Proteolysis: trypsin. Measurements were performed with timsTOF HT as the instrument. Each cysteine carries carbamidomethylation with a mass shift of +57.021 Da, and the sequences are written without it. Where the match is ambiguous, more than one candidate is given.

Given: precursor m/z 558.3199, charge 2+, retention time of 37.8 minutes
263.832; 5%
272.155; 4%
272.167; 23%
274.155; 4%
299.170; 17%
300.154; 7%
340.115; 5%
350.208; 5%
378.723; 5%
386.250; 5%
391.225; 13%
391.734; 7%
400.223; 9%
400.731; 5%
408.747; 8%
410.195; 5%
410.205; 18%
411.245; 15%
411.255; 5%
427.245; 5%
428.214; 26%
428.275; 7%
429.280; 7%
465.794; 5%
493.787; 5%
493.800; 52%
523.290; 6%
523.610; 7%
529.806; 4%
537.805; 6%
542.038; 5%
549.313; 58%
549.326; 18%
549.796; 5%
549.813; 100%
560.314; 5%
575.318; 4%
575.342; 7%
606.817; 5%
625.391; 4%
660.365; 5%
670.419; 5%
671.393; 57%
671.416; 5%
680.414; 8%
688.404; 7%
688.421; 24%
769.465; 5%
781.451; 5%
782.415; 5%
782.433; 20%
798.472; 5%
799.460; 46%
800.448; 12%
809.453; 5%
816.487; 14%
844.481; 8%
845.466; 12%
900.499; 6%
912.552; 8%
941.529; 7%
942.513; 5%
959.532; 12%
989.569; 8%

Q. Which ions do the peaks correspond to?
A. 272.167 (y2), 299.170 (int. GLQ), 300.154 (b3), 400.223 (a4), 408.747 (y6++), 410.205 (b4-H2O), 411.245 (y3-NH3), 428.214 (b4), 428.275 (y3), 493.800 (y8++), 523.290 (b5-H2O), 549.313 (p-H2O++), 549.813 (p-NH3++), 575.342 (y4), 671.393 (y5-NH3), 688.421 (y5), 799.460 (y6-NH3), 816.487 (y6), 844.481 (b7), 912.552 (y7-NH3), 941.529 (b8)

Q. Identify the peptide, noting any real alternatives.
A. EGLQLFRPR, 99%